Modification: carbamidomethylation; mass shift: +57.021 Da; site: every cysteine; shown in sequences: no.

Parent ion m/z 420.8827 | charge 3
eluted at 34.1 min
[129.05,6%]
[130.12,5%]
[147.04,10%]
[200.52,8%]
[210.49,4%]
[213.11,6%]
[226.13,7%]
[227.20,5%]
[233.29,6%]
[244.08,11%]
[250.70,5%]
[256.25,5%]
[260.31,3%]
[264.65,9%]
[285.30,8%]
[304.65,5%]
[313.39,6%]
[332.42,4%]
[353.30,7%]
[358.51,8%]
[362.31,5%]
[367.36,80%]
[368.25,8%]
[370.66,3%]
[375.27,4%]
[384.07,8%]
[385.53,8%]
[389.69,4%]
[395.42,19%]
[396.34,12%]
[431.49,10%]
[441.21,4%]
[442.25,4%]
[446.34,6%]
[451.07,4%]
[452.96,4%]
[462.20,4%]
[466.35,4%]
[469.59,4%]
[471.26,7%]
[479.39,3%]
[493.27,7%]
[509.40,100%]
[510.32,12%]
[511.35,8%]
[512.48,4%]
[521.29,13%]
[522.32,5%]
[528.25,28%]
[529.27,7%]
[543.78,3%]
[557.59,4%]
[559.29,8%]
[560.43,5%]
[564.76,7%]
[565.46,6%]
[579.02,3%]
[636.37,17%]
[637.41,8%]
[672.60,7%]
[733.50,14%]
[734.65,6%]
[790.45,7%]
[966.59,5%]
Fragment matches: 147.04 [y1+]; 226.13 [b2-H2O+]; 244.08 [b2+]; 260.31 [y2+]; 264.65 [b5++]; 367.36 [y6++]; 370.66 [b7++]; 431.49 [y8++]; 471.26 [b4+]; 509.40 [y9++]; 521.29 [y4+]; 522.32 [y4+ isotope]; 528.25 [b5+]; 529.27 [b5+ isotope]; 636.37 [y5+]; 637.41 [y5+ isotope]; 733.50 [y6+]; 734.65 [y6+ isotope]; 790.45 [y7+]
Leading candidate: DQRAGPDNFLK (confidence 0.99)
Formula: C54H85N17O18 | Precursor error: +0.3 ppm | Intensity explained: 56% | Observed mass: 1259.626 Da | Order not shown by the fragments: D1-Q2, N8-F9

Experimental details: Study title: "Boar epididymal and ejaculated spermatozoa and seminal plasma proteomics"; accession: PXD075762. The sample analysed here came from Sus scrofa domesticus. Recorded for this sample: strain: Pietrain; material: ejaculated spermatozoa; health: mature fertile; fraction: gel band 17; extract: SDS extraction, SDS-PAGE in-gel tryptic digest. The protein sample was treated with trypsin for digestion. The mass spectrometer used was LTQ Orbitrap Velos, with CID as the fragmentation method. Expect fragment mass errors of up to 0.5 m/z.